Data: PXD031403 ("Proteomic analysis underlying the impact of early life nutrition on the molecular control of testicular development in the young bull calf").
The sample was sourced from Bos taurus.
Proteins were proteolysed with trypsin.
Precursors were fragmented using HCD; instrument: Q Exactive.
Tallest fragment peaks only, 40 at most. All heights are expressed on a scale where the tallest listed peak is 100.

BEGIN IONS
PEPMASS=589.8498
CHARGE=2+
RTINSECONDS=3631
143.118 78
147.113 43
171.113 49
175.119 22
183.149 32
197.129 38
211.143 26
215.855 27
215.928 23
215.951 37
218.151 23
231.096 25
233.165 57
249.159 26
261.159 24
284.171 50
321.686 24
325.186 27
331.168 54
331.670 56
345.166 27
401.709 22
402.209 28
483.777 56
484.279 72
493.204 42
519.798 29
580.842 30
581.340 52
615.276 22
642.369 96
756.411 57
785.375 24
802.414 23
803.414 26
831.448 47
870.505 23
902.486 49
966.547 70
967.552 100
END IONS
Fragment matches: y1 at 147.113, y2 at 218.151, b7-NH3 at 831.448, prec-H2O++ at 580.842, prec-NH3++ at 581.340
Best hit: QDLQHLLIAK - 60% / none of these - 40%
Precursor neutral mass: 1177.685 Da